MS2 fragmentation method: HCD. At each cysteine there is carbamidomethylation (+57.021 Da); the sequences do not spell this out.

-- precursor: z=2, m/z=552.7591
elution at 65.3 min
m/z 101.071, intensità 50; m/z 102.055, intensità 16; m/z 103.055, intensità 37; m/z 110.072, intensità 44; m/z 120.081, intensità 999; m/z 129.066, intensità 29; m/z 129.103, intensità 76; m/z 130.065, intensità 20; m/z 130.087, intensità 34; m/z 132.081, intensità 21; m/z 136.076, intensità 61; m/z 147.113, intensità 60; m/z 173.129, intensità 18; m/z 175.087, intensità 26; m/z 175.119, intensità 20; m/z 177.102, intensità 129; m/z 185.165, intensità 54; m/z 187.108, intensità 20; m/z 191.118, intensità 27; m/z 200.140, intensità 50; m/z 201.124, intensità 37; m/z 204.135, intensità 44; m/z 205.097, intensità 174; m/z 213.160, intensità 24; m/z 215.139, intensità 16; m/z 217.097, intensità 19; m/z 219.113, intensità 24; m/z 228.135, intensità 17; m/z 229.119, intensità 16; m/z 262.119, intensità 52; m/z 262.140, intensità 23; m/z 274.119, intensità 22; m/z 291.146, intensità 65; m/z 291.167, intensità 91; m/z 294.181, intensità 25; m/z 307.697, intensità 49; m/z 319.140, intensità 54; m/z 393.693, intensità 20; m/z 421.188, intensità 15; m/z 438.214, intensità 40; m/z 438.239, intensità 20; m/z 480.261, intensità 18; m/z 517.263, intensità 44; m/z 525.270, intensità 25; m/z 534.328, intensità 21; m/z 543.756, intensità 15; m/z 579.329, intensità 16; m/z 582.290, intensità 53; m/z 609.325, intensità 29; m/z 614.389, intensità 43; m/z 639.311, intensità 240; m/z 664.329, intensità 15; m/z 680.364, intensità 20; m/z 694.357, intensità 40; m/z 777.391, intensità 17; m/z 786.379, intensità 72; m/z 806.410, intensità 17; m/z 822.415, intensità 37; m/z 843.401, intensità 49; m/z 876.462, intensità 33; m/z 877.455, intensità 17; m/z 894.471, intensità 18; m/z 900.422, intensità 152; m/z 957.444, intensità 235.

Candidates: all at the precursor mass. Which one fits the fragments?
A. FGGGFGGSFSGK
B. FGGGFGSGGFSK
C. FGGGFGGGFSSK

(A)
In terms of matched b and y ions, the counts are 15 for A, 12 for B and 12 for C.

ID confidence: high, 99%
Fragment assignments: imm. F 120.081; y1-H2O 129.103; y1-NH3 130.087; y1 147.113; a2 177.102; y2-NH3 187.108; y2 204.135; b2 205.097; b3 262.119; a4 291.146; y3 291.167; b4 319.140; y8^2 393.693; y4 438.239; y5 525.270; prec-H2O^2 543.756; y6 582.290; y7 639.311; y8 786.379; y9 843.401; y10 900.422; y11 957.444